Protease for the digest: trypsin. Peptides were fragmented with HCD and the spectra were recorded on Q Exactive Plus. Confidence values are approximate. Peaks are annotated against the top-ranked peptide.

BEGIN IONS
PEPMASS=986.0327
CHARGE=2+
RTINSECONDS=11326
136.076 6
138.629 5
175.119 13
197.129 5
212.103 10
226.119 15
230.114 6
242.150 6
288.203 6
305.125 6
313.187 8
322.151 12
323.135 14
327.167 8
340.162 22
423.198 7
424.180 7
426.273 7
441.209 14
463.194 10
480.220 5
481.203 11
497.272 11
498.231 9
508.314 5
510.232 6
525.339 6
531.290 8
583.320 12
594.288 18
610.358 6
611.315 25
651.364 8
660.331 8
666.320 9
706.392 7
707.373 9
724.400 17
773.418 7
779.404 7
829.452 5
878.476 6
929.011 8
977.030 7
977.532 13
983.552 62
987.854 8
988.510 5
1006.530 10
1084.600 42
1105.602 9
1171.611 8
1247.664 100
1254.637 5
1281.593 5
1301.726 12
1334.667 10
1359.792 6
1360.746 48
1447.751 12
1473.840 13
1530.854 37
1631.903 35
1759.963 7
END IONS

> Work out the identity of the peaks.
m/z 175.119: y1 +R
m/z 288.203: y2 +I
m/z 531.290: y4 +NE
m/z 660.331: y5 +E
m/z 773.418: y6 +I
m/z 983.552: y8 +PL
m/z 1084.600: y9 +T
m/z 1247.664: y10 +Y
m/z 1360.746: y11 +I
m/z 1473.840: y12 +L
m/z 1530.854: y13 +G
m/z 1631.903: y14 +T
m/z 1759.963: y15 +Q
m/z 929.011: y16++ +P
m/z 212.103: b2 +NP
m/z 340.162: b3 +Q
m/z 441.209: b4 +T
m/z 498.231: b5 +G
m/z 611.315: b6 +L
m/z 724.400: b7 +I
m/z 988.510: b9 +YT
m/z 322.151: b3-H2O
m/z 323.135: b3-NH3
m/z 423.198: b4-H2O
m/z 424.180: b4-NH3
m/z 480.220: b5-H2O
m/z 481.203: b5-NH3
m/z 594.288: b6-NH3
m/z 706.392: b7-H2O
m/z 707.373: b7-NH3
m/z 583.320: a6
m/z 977.030: precursor-H2O++
m/z 226.119: internal PQ
m/z 230.114: internal QT
m/z 327.167: internal PQT
m/z 497.272: internal PQTGL
m/z 610.358: internal PQTGLI
m/z 136.076: Y immonium
m/z 977.532: precursor-H2O++ 13C

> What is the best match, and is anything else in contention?
#1 NPQTGLIYTPLIENEIR | 99%